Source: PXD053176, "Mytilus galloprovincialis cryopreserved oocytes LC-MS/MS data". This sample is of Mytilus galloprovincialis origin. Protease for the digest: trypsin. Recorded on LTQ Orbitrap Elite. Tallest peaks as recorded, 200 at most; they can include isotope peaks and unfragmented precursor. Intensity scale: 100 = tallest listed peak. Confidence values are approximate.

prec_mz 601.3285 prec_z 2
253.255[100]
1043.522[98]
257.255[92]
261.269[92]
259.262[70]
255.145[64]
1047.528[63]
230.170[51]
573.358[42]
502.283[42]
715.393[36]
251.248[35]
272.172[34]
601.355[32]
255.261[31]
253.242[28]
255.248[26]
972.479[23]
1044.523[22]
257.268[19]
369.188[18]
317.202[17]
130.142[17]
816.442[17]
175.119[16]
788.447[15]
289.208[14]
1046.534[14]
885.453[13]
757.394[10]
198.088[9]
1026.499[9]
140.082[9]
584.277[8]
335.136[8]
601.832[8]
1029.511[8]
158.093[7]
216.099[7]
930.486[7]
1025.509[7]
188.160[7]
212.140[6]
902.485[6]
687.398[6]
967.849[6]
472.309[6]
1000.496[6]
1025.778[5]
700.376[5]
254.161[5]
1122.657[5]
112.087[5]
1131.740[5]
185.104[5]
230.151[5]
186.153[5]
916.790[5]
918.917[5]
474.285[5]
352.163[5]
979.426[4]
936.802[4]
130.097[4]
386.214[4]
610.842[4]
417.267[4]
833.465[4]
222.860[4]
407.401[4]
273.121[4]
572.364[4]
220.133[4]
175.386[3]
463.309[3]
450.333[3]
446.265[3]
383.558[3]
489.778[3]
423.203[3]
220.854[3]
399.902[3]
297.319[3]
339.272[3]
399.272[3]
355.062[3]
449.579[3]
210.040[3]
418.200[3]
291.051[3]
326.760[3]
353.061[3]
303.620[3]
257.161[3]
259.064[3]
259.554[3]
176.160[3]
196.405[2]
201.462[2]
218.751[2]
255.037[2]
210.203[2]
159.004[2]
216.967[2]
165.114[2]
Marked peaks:
| m/z | ion |
|---|---|
| 112.087 | immonium R-NH3 |
| 130.142 | reporter |
| 158.093 | y1-NH3 |
| 175.119 | y1 |
| 230.170 | tag ion |
| 254.161 | y2-H2O |
| 255.145 | y2-NH3 |
| 272.172 | y2 |
| 289.208 | a1 |
| 317.202 | b1 |
| 369.188 | y3-NH3 |
| 386.214 | y3 |
| 417.267 | a2 |
| 474.285 | a3 |
| 502.283 | b3 |
| 584.277 | y5-NH3 |
| 687.398 | a5 |
| 700.376 | y6 |
| 715.393 | b5 |
| 757.394 | y7 |
| 788.447 | a6 |
| 816.442 | b6 |
| 885.453 | y8 |
| 902.485 | a7 |
| 930.486 | b7 |
Best candidate: [TMT6plex]-SQGVNTNPR
Estimated probability: 0.99
Molecular formula: C46[13C]4H85N16[15N]O17
Monoisotopic mass: 1200.6414 Da
Error: +0.9 ppm
Matched intensity: 29%
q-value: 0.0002
From protein: arginine--tRNA ligase (MGAL_10B089618, A0A8B6FFP7)
Position in protein: 130-138
Taxon: Mytilus galloprovincialis
Order taken from the database: V4-N5